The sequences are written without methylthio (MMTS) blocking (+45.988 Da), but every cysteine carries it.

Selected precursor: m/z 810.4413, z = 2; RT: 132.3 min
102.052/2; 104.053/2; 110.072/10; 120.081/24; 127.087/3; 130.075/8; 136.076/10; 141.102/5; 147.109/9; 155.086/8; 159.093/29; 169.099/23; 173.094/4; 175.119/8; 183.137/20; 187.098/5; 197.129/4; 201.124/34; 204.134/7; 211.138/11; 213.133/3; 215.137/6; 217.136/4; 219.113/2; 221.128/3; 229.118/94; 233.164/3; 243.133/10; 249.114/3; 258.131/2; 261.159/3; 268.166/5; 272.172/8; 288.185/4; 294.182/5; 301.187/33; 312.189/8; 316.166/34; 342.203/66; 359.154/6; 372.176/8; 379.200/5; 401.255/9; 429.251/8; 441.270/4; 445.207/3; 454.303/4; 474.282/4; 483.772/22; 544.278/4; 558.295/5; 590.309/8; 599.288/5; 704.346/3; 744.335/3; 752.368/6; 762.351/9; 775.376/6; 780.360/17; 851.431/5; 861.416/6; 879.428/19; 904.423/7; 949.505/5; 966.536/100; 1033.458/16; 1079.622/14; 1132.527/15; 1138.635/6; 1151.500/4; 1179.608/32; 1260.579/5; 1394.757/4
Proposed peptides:
#1 DLLVPLTSSMYVPGK (90%)
Monoisotopic mass: 1618.8640 Da
Precursor mass error: +2.5 ppm
Matched intensity: 34%
Bond coverage: 5 of 14
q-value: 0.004
Stretches of unproven order: D1-L2, P5-V12, G14-K15
Annotation: 229.12: b2 | 342.20: b3 | 201.12: a2 | 301.19: y3 | 1179.61: y11 | 136.08: immonium Y | 590.31: y11²⁺ | 312.19: internal-PLT | 204.13: y2 | 294.18: internal-PLT-H2O | 441.27: b4 | 104.05: immonium M

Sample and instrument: Species: Gallus gallus. For digestion, trypsin was used. MS used: Q Exactive.